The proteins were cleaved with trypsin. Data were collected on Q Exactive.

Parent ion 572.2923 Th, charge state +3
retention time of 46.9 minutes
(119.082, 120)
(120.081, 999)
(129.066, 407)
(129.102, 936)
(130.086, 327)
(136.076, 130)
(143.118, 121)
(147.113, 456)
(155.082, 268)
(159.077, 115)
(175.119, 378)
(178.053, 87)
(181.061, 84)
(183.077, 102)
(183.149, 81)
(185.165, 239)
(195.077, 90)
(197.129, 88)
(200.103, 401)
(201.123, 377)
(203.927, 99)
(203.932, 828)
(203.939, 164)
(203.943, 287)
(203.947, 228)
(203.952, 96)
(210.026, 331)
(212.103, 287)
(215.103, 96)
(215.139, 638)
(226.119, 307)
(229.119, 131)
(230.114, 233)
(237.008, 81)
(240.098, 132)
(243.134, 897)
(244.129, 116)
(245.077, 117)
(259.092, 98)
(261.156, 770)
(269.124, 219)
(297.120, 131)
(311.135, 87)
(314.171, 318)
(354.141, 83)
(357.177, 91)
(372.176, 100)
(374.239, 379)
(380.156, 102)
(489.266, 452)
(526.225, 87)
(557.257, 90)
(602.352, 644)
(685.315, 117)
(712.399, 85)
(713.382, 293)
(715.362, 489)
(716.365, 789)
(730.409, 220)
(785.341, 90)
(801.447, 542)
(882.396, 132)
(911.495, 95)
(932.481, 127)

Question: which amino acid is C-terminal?
Lysine, K.

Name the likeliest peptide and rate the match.
LEEQGGATQAQIDLNK
Confidence in the match: high
Competing matches: none close

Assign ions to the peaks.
[(147.113, "y1"), (261.156, "y2"), (374.239, "y3"), (489.266, "y4"), (602.352, "y5"), (730.409, "y6"), (801.447, "y7"), (243.134, "b2"), (372.176, "b3"), (557.257, "b5"), (685.315, "b7"), (129.102, "y1-18"), (130.086, "y1-17"), (244.129, "y2-17"), (712.399, "y6-18"), (713.382, "y6-17"), (911.495, "y8-18"), (215.139, "a2"), (212.103, "GAT-18 internal"), (230.114, "GAT internal"), (357.177, "QID internal")]

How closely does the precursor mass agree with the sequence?
That is an error of +1.0 ppm, since the calculated m/z is 572.2917.

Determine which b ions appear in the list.
b2, b3, b5 and b7.

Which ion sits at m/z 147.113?
What appears at m/z 147.113 is y1, namely the last residue (K), charge 1+.

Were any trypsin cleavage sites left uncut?
The peptide contains none.